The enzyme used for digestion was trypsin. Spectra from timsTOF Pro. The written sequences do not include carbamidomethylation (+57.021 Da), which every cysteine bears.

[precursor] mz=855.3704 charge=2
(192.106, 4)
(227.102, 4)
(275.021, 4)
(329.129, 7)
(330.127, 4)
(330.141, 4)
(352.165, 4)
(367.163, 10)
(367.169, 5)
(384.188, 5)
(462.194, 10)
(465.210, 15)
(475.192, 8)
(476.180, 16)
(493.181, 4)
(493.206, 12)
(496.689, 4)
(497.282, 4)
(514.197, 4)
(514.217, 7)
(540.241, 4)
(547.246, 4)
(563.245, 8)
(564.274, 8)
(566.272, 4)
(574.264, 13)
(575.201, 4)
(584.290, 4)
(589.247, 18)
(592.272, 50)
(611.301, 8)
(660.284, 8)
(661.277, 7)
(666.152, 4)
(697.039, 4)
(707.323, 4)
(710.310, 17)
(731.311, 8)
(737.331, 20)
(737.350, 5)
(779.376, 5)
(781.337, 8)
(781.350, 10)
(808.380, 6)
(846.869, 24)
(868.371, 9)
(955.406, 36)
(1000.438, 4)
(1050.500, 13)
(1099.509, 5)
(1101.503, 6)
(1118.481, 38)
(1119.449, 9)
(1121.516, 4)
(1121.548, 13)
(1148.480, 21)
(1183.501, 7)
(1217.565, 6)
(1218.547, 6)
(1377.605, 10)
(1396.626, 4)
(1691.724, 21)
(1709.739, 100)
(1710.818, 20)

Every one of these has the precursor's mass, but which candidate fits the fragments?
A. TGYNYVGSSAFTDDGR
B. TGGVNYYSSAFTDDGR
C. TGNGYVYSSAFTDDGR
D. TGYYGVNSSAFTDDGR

Option C. How many b and y ions does each candidate match? 7 for A, 9 for B, 11 for C and 7 for D.

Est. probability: 99%
Marked peaks: 1709.739 (parent); 592.272 (b6); 1118.481 (y10); 955.406 (y9); 846.869 (parent-17^2); 737.331 (b7-18); 710.310 (y6); 476.180 (b5-17); 465.210 (a5); 574.264 (b6-18); 493.206 (b5); 462.194 (y4); 781.350 (y7); 868.371 (y8); 475.192 (b5-18); 563.245 (y5); 564.274 (a6); 1000.438 (b10); 330.141 (b4)
Probably mixed in: ELAPEAPAAEAAPESAEG (2+), giving 589.247 (y6); 611.301 (b6); 660.284 (y7); 1121.548 (b12); 1396.626 (y15)